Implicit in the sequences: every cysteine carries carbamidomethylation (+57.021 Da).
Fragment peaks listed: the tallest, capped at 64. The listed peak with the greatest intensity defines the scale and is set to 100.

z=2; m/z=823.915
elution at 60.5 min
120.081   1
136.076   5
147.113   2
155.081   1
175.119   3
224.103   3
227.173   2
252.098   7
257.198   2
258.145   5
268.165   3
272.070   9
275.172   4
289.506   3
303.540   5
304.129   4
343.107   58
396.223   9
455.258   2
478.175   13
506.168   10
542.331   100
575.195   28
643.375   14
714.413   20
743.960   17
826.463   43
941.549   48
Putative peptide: [Gln->pyro-Glu]-QCAYSILNATPGIQK
Reliability: 99%
PTMs: cyclisation to pyroglutamate on the N-terminus
Elemental formula: C72H115N19O23S
Monoisotopic mass: 1645.8134 Da
Intensity explained: 78%
Species: Chlamydomonas reinhardtii
Ion assignments:
- immonium Y, 136.076
- y_1, 147.113
- internal-PG, 155.081
- internal-IL, 227.173
- y_2-NH3, 258.145
- internal-PGI, 268.165
- b_2, 272.070
- y_2, 275.172
- b_3, 343.107
- internal-PGIQ, 396.223
- a_4, 478.175
- b_4, 506.168
- y_5, 542.331
- b_5-H2O, 575.195
- y_6, 643.375
- y_7, 714.413
- y_9, 941.549

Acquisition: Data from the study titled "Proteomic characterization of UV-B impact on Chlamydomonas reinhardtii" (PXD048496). Sampled organism(s): Chlamydomonas reinhardtii. The study examines how UV-B exposure changes the proteome of the green alga Chlamydomonas reinhardtii, with attention to photoprotection and light-harvesting complex proteins. Cells were exposed to UV-B or kept under a UV-B-blocking filter, both under dim white light, for 16 h, in three biological replicates each. Recorded for this sample: material: cells, membrane-enriched pellet; treatment: UV-B; time: 16 h; medium: High Salt Medium. enzyme=trypsin. Tandem mass spectra were obtained on Q Exactive HF.